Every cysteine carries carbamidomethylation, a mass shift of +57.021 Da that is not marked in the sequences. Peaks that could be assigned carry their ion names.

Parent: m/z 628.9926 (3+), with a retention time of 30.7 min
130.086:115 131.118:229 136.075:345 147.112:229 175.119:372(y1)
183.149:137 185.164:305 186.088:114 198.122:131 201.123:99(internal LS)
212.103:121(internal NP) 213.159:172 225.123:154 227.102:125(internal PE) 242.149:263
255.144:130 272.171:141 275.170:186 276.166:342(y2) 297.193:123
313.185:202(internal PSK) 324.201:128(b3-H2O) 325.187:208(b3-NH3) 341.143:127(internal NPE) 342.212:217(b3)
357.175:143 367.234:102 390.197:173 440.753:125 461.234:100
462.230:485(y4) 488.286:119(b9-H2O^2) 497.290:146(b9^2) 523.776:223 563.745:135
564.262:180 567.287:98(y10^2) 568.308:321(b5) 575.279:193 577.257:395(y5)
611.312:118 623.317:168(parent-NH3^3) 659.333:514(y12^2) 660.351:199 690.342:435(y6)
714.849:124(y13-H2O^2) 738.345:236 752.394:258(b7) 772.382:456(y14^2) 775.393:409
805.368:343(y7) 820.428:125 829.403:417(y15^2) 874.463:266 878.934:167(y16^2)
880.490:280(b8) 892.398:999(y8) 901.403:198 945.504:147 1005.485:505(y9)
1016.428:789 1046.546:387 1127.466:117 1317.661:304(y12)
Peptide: KVNPEPSKLSDLDGETR
Confidence in the match: 99%
Chemical formula: C79H133N23O30; Precursor error: -1.5 ppm; Bond coverage: 13 of 16; Organism: Nasonia vitripennis; Neutral mass: 1883.956 Da

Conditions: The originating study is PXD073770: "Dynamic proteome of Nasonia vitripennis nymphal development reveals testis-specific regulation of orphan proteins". The sample under study is from Nasonia vitripennis. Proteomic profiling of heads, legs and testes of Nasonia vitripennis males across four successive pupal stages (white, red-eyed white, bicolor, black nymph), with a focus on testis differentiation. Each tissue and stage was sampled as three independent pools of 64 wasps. Digest: trypsin. The instrument was Q Exactive HF.